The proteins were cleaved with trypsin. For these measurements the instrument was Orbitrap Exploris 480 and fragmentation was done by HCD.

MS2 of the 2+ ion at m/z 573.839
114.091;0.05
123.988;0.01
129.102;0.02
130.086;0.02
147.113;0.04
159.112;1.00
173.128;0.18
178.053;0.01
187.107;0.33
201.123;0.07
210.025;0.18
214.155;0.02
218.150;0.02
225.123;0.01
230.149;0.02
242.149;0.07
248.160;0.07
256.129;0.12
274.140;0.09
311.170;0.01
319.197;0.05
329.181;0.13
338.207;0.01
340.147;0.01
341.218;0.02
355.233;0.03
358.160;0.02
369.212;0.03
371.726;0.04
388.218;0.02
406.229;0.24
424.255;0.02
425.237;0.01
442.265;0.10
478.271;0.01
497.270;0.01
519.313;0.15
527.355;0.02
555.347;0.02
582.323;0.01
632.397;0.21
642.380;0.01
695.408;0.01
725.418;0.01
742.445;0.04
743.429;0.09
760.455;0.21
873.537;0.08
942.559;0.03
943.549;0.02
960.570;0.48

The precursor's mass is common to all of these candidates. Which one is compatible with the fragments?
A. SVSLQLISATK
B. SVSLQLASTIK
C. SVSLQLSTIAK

Option A. b and y ions with a match: 11 for A, 8 for B and 9 for C.

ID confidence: 99%
Interpreted peaks: 129.102 y1-H2O+; 130.086 y1-NH3+; 147.113 y1+; 159.112 a2+; 173.128 int(SL-CO); 187.107 b2+; 201.123 int(SL); 214.155 int(LQ-CO); 230.149 y2-H2O+; 242.149 int(LQ); 248.160 y2+; 256.129 b3-H2O+; 274.140 b3+; 311.170 int(SLQ-H2O); 319.197 y3+; 329.181 int(SLQ); 355.233 int(LQL); 369.212 b4-H2O+; 371.726 y7-H2O++; 388.218 y4-H2O+; 406.229 y4+; 442.265 int(SLQL); 497.270 b5-H2O+; 519.313 y5+; 632.397 y6+; 742.445 y7-H2O+; 743.429 y7-NH3+; 760.455 y7+; 873.537 y8+; 942.559 y9-H2O+; 943.549 y9-NH3+; 960.570 y9+